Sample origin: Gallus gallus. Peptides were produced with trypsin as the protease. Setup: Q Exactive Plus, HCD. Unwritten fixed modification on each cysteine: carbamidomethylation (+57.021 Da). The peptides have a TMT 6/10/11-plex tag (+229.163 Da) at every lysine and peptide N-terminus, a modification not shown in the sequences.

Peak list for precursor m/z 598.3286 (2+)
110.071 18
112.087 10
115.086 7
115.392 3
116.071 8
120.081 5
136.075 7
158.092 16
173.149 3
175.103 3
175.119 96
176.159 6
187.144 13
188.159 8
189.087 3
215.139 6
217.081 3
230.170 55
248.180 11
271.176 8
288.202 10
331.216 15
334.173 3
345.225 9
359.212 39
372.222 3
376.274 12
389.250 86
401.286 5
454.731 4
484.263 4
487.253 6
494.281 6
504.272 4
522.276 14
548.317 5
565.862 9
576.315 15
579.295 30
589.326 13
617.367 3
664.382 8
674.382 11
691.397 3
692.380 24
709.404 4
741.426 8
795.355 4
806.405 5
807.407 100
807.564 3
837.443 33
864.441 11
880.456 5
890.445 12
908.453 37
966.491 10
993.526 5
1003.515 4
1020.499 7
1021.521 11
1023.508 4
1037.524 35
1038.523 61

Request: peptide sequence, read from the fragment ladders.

A precursor at m/z 598.3286 with charge 2+ means a neutral mass of 1194.643 Da.

y series, C-terminal end first, starting from the mass of water plus a proton (19.018):
y1 175.119: +156.101 = R
y2 288.202: +113.083 = L/I
y3 389.250: +101.048 = T
y4 504.272: +115.022 = D
y6 674.382: +170.110 = a mass that would fit A + V, or G + L/I
y7 837.443: +163.061 = Y
Beyond the last y ion, up to the whole peptide (MH+): 358.21 = E with the terminal +229.16

We read the b series from the N-terminus, starting from a proton (1.007):
b1 359.212: +358.205 = E with the terminal +229.16
b2 522.276: +163.064 = Y
b3 579.295: +57.019 = G
b4 692.380: +113.085 = L/I
b5 807.407: +115.027 = D
b6 908.453: +101.046 = T
(MH+ - H2O) less the final b ion: 269.19 = a mass that would fit L/I + R

Matched to EYGIDTIR, 1194.645 Da calc. These steps cannot tell L from I.

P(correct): 99%
Identified fragments: 175.12: y(1), 288.20: y(2), 389.25: y(3), 504.27: y(4), 674.38: y(6), 837.44: y(7), 359.21: b(1), 522.28: b(2), 579.30: b(3), 692.38: b(4), 807.41: b(5), 908.45: b(6), 158.09: y(1)-NH3, 271.18: y(2)-NH3, 372.22: y(3)-NH3, 487.25: y(4)-NH3, 890.45: b(6)-H2O, 331.22: a(1), 494.28: a(2), 664.38: a(4), 880.46: a(6), 589.33: precursor-H2O^2, 187.14: internal-TI-CO, 189.09: internal-DT-CO, 215.14: internal-TI, 217.08: internal-DT, 334.17: internal-YGI, 112.09: immonium R-NH3, 136.08: immonium Y, 230.17: cleaved tag